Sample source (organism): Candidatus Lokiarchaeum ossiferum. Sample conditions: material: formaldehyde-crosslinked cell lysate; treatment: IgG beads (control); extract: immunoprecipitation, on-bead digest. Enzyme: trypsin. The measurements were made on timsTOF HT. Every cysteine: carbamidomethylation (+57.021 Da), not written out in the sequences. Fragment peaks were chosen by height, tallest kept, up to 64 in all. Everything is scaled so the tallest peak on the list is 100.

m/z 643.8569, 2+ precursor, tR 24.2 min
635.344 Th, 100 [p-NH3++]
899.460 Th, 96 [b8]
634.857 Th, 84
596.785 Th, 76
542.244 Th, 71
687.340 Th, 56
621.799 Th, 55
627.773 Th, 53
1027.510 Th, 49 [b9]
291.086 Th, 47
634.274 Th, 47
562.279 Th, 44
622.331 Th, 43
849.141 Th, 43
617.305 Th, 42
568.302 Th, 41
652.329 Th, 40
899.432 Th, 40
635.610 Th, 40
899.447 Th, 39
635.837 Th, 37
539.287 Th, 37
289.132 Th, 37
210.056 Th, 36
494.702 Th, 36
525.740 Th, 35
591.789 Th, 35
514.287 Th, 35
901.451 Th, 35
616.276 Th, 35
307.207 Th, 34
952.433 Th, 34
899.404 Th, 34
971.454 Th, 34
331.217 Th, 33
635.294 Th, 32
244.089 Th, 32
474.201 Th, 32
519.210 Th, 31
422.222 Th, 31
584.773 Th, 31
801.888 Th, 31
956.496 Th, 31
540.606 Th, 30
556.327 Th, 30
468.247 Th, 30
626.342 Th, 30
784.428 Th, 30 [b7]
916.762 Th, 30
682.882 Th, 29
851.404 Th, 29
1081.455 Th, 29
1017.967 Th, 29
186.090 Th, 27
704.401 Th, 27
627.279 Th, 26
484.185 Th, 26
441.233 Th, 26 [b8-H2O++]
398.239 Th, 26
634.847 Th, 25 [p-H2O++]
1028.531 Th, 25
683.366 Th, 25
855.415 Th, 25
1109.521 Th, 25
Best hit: QRVAEVTDQIK (fairly high, 90%)
Modifications: none; Precursor mass error: +0.2 ppm; Share of listed intensity explained: 13%; Taxon: Candidatus Lokiarchaeum; Neutral mass: 1285.699 Da